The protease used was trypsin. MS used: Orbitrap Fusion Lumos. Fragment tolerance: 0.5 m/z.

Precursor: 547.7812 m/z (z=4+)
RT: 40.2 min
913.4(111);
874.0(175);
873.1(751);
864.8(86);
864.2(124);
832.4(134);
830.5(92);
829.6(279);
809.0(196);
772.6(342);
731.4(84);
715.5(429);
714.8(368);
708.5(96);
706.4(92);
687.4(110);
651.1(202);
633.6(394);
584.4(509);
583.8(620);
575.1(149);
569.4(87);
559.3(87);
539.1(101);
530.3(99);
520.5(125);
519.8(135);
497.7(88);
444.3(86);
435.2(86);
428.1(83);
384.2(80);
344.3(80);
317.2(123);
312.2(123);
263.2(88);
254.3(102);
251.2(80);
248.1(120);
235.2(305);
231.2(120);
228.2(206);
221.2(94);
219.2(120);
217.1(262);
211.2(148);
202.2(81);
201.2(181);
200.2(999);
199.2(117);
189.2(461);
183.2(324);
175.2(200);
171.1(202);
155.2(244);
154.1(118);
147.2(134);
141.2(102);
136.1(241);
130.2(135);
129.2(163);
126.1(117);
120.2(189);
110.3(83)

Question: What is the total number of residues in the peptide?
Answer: Residue count: 19.

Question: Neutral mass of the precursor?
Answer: 2187.096 Da, where the mass equals 4 times (m/z − 1.00728).

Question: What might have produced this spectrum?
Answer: NLSESNDYVPRPESRPVTK
Certainty: confident, 99%

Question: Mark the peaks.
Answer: {"129.2": "y1-H2O", "136.1": "Y immonium", "147.2": "y1", "200.2": "a2", "211.2": "b2-NH3", "228.2": "b2", "248.1": "y2", "344.3": "y6 2+", "384.2": "y10-NH3 3+", "444.3": "y4 or b4", "583.8": "y10 2+", "633.6": "y11 2+", "687.4": "y6", "714.8": "y12 2+", "772.6": "y13 2+", "829.6": "y14 2+", "873.1": "y15 2+ or b15 2+", "913.4": "y8"}

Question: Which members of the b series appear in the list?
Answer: b2.

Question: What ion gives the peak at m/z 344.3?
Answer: Peak at m/z 344.3, assigned y6 2+: the last 6 residues (SRPVTK), charge 2+.

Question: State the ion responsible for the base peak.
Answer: m/z 200.2 = a2; the first 2 residues (NL), charge 1+, minus CO.

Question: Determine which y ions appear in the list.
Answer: y1, y2, y6, y8, y10, y11, y12, y13 and y14.